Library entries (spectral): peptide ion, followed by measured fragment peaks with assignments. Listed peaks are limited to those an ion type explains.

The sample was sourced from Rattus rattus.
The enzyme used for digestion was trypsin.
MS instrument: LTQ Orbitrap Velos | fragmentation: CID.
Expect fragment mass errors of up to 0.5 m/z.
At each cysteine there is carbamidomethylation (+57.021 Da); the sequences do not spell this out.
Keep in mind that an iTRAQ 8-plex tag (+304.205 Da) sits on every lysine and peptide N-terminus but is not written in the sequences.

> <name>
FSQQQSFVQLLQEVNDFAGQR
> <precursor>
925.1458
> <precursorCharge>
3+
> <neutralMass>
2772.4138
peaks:
    MZ=360.29 | h=40 | annotation=y3
    MZ=361.26 | h=5 | annotation=y3+i
    MZ=431.27 | h=27 | annotation=y4
    MZ=452.33 | h=18 | annotation=b1
    MZ=578.28 | h=33 | annotation=y5
    MZ=579.30 | h=9 | annotation=y5+i
    MZ=582.54 | h=5 | annotation=y10^2
    MZ=667.46 | h=7 | annotation=b3
    MZ=675.38 | h=8 | annotation=y6-H2O
    MZ=693.46 | h=40 | annotation=y6
    MZ=694.42 | h=10 | annotation=y6+i
    MZ=749.68 | h=100 | annotation=b10^2
    MZ=759.58 | h=5 | annotation=y13^2
    MZ=789.54 | h=5 | annotation=y7-H2O
    MZ=790.47 | h=11 | annotation=y7-NH3
    MZ=791.35 | h=5 | annotation=y7-NH3+i
    MZ=795.49 | h=9 | annotation=b4
    MZ=807.50 | h=70 | annotation=y7
    MZ=808.48 | h=22 | annotation=y7+i
    MZ=870.22 | h=6 | annotation=b12^2
    MZ=934.86 | h=60 | annotation=b13^2
    MZ=984.35 | h=30 | annotation=b14^2
    MZ=992.68 | h=8 | annotation=b6-H2O
    MZ=1010.65 | h=11 | annotation=b6
    MZ=1017.57 | h=7 | annotation=y9-H2O
    MZ=1018.57 | h=11 | annotation=y9-NH3
    MZ=1035.56 | h=30 | annotation=y9
    MZ=1036.55 | h=11 | annotation=y9+i
    MZ=1041.29 | h=14 | annotation=b15^2
    MZ=1098.91 | h=23 | annotation=b16^2
    MZ=1145.64 | h=6 | annotation=y10-H2O
    MZ=1146.57 | h=19 | annotation=y10-NH3
    MZ=1147.70 | h=9 | annotation=y10-NH3+i
    MZ=1157.65 | h=22 | annotation=b7
    MZ=1158.61 | h=18 | annotation=b7+i
    MZ=1161.94 | h=16 | annotation=y20^2
    MZ=1163.71 | h=35 | annotation=y10
    MZ=1164.60 | h=13 | annotation=y10+i
    MZ=1172.38 | h=35 | annotation=b17^2
    MZ=1207.91 | h=64 | annotation=b18^2
    MZ=1256.65 | h=35 | annotation=b8
    MZ=1257.71 | h=21 | annotation=b8+i
    MZ=1300.44 | h=30 | annotation=b20^2
    MZ=1384.71 | h=13 | annotation=b9
    MZ=1385.74 | h=11 | annotation=b9+i
    MZ=1497.76 | h=20 | annotation=b10
    MZ=1498.85 | h=10 | annotation=b10+i
    MZ=1610.84 | h=32 | annotation=b11
    MZ=1611.85 | h=18 | annotation=b11+i
    MZ=1739.04 | h=6 | annotation=b12
Confidence: confident, 99%

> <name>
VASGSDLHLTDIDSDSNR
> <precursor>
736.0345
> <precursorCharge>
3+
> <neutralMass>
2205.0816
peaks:
    MZ=376.31 | h=27 | annotation=y3
    MZ=377.30 | h=4 | annotation=y3+i
    MZ=404.39 | h=20 | annotation=b1
    MZ=405.42 | h=3 | annotation=b1+i
    MZ=475.40 | h=8 | annotation=b2
    MZ=491.28 | h=3 | annotation=y4
    MZ=536.47 | h=75 | annotation=b8^2
    MZ=562.33 | h=5 | annotation=b3
    MZ=578.34 | h=42 | annotation=y5
    MZ=579.35 | h=12 | annotation=y5+i
    MZ=593.08 | h=31 | annotation=b9^2
    MZ=634.65 | h=8 | annotation=b10-H2O^2
    MZ=636.86 | h=13 | annotation=y11^2
    MZ=684.62 | h=12 | annotation=y12-H2O^2
    MZ=692.13 | h=13 | annotation=b11-H2O^2
    MZ=693.57 | h=75 | annotation=y12^2
    MZ=701.15 | h=50 | annotation=b11^2
    MZ=706.53 | h=6 | annotation=b5
    MZ=806.44 | h=41 | annotation=y7
    MZ=807.47 | h=14 | annotation=y7+i
    MZ=815.21 | h=23 | annotation=b13^2
    MZ=821.57 | h=100 | annotation=b6
    MZ=822.55 | h=36 | annotation=b6+i
    MZ=902.23 | h=14 | annotation=y17^2
    MZ=921.48 | h=36 | annotation=y8
    MZ=922.49 | h=14 | annotation=y8+i
    MZ=934.58 | h=82 | annotation=b7
    MZ=935.57 | h=31 | annotation=b7+i
    MZ=1004.49 | h=4 | annotation=y9-H2O
    MZ=1022.51 | h=84 | annotation=y9
    MZ=1023.50 | h=42 | annotation=y9+i
    MZ=1071.61 | h=6 | annotation=b8
    MZ=1117.57 | h=6 | annotation=y10-H2O
    MZ=1135.57 | h=46 | annotation=y10
    MZ=1136.53 | h=27 | annotation=y10+i
Confidence: confident, 99%

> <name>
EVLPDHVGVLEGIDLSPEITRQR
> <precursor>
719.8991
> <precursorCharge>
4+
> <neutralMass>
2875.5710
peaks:
    MZ=434.33 | h=11 | annotation=b1
    MZ=435.31 | h=3 | annotation=b1+i
    MZ=498.43 | h=37 | annotation=b6^2
    MZ=533.39 | h=19 | annotation=b2
    MZ=534.31 | h=4 | annotation=b2+i
    MZ=547.71 | h=8 | annotation=b7^2
    MZ=550.45 | h=34 | annotation=y9^2
    MZ=576.55 | h=20 | annotation=b8^2
    MZ=626.01 | h=13 | annotation=b9^2
    MZ=646.46 | h=35 | annotation=b3
    MZ=647.43 | h=11 | annotation=b3+i
    MZ=664.47 | h=2 | annotation=y11^2
    MZ=693.10 | h=23 | annotation=y12^2
    MZ=757.70 | h=17 | annotation=y13^2
    MZ=814.24 | h=27 | annotation=y14^2
    MZ=858.53 | h=28 | annotation=b5
    MZ=859.54 | h=13 | annotation=b5+i
    MZ=863.69 | h=13 | annotation=y15^2
    MZ=889.69 | h=9 | annotation=b14^2
    MZ=892.26 | h=100 | annotation=y16^2
    MZ=941.78 | h=22 | annotation=y17^2
    MZ=1099.63 | h=3 | annotation=y9
Confidence: confident, 99%

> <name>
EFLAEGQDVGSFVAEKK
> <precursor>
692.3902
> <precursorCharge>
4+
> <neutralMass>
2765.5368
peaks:
    MZ=434.34 | h=13 | annotation=b1 or y1-NH3
    MZ=451.40 | h=19 | annotation=y1
    MZ=452.42 | h=3 | annotation=y1+i
    MZ=506.98 | h=14 | annotation=y3^2
    MZ=542.47 | h=28 | annotation=y4^2
    MZ=581.28 | h=14 | annotation=b2
    MZ=582.29 | h=4 | annotation=b2+i
    MZ=592.02 | h=32 | annotation=y5^2
    MZ=597.97 | h=23 | annotation=b8^2
    MZ=647.54 | h=20 | annotation=b9^2
    MZ=665.67 | h=19 | annotation=y6^2
    MZ=694.41 | h=19 | annotation=b3
    MZ=695.47 | h=5 | annotation=b3+i
    MZ=709.16 | h=19 | annotation=y7^2
    MZ=710.51 | h=10 | annotation=b11-H2O^2
    MZ=728.71 | h=13 | annotation=y8-H2O^2
    MZ=737.65 | h=100 | annotation=y8^2
    MZ=765.43 | h=30 | annotation=b4
    MZ=766.53 | h=11 | annotation=b4+i
    MZ=784.14 | h=20 | annotation=b12-H2O^2
    MZ=787.23 | h=29 | annotation=y9^2
    MZ=842.71 | h=12 | annotation=b13^2
    MZ=844.39 | h=20 | annotation=y10^2
    MZ=894.57 | h=27 | annotation=b5
    MZ=895.58 | h=11 | annotation=b5+i
    MZ=937.35 | h=14 | annotation=y12^2
    MZ=951.61 | h=5 | annotation=b6
    MZ=1037.32 | h=3 | annotation=y14^2
    MZ=1079.58 | h=5 | annotation=b7
    MZ=1080.64 | h=2 | annotation=b7+i
    MZ=1194.62 | h=11 | annotation=b8
    MZ=1195.60 | h=7 | annotation=b8+i
    MZ=1293.62 | h=4 | annotation=b9
    MZ=1294.73 | h=2 | annotation=b9+i
Confidence: confident, 99%